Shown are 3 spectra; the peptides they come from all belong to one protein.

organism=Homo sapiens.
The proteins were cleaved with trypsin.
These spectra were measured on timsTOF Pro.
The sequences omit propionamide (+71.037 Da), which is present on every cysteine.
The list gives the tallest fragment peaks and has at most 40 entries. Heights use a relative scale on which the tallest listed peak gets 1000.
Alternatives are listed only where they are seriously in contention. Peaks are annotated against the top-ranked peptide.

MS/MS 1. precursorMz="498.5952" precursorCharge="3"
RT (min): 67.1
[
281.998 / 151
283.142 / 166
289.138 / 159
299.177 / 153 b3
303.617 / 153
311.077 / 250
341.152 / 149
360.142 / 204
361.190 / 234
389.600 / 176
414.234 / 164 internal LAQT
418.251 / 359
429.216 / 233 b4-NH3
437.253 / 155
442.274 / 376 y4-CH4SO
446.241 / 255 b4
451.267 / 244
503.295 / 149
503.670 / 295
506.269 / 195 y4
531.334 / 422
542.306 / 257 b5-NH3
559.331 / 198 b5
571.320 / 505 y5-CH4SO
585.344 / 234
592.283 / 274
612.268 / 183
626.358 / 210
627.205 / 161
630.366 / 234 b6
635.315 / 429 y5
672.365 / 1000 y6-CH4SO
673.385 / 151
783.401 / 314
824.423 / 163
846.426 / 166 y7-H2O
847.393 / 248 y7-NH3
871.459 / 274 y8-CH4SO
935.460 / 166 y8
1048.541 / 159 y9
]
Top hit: LANFLAQTEALM(ox)R
Confidence: very high

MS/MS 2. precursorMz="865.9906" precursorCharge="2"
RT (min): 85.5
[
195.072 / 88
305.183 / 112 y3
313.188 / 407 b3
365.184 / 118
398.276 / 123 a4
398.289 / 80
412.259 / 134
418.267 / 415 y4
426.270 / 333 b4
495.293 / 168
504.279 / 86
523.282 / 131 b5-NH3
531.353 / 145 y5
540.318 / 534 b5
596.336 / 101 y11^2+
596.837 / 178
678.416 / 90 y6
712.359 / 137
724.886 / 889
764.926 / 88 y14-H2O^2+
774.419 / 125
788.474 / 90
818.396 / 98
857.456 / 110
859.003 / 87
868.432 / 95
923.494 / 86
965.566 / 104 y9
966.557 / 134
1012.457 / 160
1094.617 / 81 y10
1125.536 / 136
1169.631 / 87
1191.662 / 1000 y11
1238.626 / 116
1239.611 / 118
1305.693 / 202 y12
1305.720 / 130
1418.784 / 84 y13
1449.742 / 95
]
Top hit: LAQLNPESSLFIIASK
Confidence: very high

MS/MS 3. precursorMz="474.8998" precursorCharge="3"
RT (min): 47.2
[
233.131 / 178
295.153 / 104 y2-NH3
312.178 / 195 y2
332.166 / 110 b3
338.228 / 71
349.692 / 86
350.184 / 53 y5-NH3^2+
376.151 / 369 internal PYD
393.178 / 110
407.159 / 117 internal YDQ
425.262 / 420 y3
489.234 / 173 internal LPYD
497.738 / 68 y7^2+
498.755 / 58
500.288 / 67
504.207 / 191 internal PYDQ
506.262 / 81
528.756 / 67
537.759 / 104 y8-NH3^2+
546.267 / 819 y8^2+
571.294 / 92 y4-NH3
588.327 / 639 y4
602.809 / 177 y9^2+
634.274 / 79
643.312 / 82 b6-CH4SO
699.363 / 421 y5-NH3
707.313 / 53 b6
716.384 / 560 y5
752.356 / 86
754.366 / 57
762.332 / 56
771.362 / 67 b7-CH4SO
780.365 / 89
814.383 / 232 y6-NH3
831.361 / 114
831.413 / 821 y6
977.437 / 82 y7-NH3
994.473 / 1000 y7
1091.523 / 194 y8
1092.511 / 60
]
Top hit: AM(ox)LPYDQYLHR
Confidence: very high

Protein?
Glucose-6-phosphate isomerase (GPI, P06744).

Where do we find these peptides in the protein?
LAQLNPESSLFIIASK (196-211), AMLPYDQYLHR (337-347), LANFLAQTEALMR (426-438).

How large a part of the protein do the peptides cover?
The peptides cover 40 of the 558 residues, i.e. 7%.